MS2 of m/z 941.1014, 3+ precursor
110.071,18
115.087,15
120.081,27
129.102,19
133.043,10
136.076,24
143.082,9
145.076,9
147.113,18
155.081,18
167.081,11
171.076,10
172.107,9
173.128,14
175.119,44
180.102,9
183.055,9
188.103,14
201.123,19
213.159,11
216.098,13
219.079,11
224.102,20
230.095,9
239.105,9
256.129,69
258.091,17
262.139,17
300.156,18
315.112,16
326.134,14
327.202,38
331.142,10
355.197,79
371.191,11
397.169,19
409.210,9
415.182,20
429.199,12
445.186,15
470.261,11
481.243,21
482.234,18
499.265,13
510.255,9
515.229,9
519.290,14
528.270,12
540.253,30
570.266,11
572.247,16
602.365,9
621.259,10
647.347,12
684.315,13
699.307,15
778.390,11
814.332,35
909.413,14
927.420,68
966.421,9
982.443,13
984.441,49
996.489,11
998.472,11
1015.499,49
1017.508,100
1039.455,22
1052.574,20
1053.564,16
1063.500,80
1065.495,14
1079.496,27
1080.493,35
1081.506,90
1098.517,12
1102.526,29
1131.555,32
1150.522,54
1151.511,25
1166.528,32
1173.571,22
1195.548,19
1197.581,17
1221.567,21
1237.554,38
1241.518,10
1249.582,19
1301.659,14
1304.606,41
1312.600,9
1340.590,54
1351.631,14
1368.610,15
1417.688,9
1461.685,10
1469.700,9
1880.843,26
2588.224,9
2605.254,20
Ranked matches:
1) GIDHFEDIGPC(cam)VIMASPGM(ox)MQSGLSR, strong
2) GIDHFEDIGPC(cam)VIMASPGMM(ox)QSGLSR, very weak
The fragments leave the site open.
Mods: carbamidomethylation on C11 and oxidation on M19; Calculated monoisotopic mass: 2820.2703 Da; Precursor error: +4.3 ppm; Share of listed intensity explained: 47%; Backbone bonds with an ion: 17 of 25; Order not fixed by the main ion series: G1-F5, G18-M19, S22-S25
Peaks accounted for under the best match: y(1) +R = 175.12; y(5) = 519.29; y(6) +Q = 647.35; y(7) +M = 778.39; y(9) +GM(ox) = 982.44; y(10) +P = 1079.50; y(10)^2+ = 540.25; y(11) +S = 1166.53; y(12) +A = 1237.55; y(13) +M = 1368.61; b(5) = 570.27; b(6) +E = 699.31; b(7) +D = 814.33; b(8) +I = 927.42; b(9) +G = 984.44; b(10) +P = 1081.51; b(11) +C(cam) = 1241.52; b(11)^2+ = 621.26; b(12) +V = 1340.59; y(10)-CH4SO = 1015.50; y(11)-CH4SO = 1102.53; y(12)-CH4SO = 1173.57; y(13)-CH4SO = 1304.61; y(14)-CH4SO = 1417.69; b(8)-H2O = 909.41; b(9)-H2O = 966.42; b(10)-H2O = 1063.50; a(12) = 1312.60; internal ASP = 256.13; internal GPC(cam) = 315.11; internal EDIG = 415.18; imm(H) = 110.07; imm(F) = 120.08; imm(C(cam)) = 133.04; y(10) isotope = 1080.49

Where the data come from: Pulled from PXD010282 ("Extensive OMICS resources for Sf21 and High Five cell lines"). The study covers Spodoptera frugiperda and Trichoplusia ni. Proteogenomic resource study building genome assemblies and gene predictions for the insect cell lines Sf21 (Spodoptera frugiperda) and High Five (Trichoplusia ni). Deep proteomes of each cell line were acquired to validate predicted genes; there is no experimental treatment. The sample: strain: Sf21; material: cells; extract: tryptic peptides, high pH reversed-phase prefractionated; method: MaxQuant Andromeda peak list, HCD FTMS. The peptides result from digestion with trypsin. The software merged each recognised isotope cluster into one peak at charge 1.